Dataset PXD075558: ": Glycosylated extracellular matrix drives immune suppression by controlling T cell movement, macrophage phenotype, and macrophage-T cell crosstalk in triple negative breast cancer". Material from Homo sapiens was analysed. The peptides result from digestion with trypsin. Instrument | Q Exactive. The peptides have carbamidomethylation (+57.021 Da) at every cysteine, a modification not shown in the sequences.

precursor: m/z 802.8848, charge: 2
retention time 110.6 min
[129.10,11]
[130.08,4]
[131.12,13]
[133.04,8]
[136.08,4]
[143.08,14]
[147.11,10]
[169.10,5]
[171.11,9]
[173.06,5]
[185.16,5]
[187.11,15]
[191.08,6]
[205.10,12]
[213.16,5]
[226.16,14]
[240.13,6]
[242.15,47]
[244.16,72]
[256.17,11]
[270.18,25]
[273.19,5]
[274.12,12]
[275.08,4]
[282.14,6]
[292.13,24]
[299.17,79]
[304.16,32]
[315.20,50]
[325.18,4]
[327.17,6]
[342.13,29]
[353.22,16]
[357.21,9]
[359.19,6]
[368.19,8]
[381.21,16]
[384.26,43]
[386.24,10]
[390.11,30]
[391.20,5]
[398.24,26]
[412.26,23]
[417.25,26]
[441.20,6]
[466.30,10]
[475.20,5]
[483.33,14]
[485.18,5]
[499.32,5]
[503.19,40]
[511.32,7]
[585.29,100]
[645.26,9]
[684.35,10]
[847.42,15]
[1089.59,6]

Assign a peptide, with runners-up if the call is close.
(+43.01)-VLCGGDIYVPEDPK, very likely

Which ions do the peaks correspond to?
y1 +K = 147.11, y2 +P = 244.16, y3 +D = 359.19, y5 +PE = 585.29, y6 +V = 684.35, y7 +Y = 847.42, b1 +(+43.01)-V = 143.08, b2 +L = 256.17, b6 = 645.26, y1-H2O = 129.10, y1-NH3 = 130.08, y2-H2O = 226.16, int CGG = 275.08, int PED = 342.13, int CGGD = 390.11, int VPED = 441.20, imm(C(cam)) = 133.04, imm(Y) = 136.08

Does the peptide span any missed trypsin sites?
Zero missed sites.

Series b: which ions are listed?
b1, b2 and b6.

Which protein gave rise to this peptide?
4-trimethylaminobutyraldehyde dehydrogenase (ALDH9A1, P49189), residues 353 to 366.